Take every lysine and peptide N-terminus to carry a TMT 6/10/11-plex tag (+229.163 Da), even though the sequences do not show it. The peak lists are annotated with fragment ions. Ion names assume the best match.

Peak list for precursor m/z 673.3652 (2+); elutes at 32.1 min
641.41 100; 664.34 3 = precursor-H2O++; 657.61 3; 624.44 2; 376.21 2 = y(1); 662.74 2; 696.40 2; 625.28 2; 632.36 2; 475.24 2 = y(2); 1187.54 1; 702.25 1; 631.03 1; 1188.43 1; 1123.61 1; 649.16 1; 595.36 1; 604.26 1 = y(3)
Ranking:
* SFMM[+15.9949]EVK	0.85
* SFM[+15.9949]MEVK	0.05
These differ only in where the modification sits.
Modifications: oxidation on M4
Error: -2.1 ppm
Intensity explained: 6%
Backbone bonds with an ion: 3 of 6
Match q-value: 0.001
Source protein: E3 ubiquitin-protein ligase RBBP6 (RBBP6, Q7Z6E9)
Protein's organism: Homo sapiens
Order not fixed by the main ion series: S1-M4

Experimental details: The sample comes from Homo sapiens. The sample: material: nuclear lysate; extract: streptavidin enrichment of biotin-tagged chromatin proteins. The digesting enzyme was trypsin. Spectra from LTQ Orbitrap, fragmentation method CID. Low-resolution MS/MS; allow 0.5 m/z on fragment masses.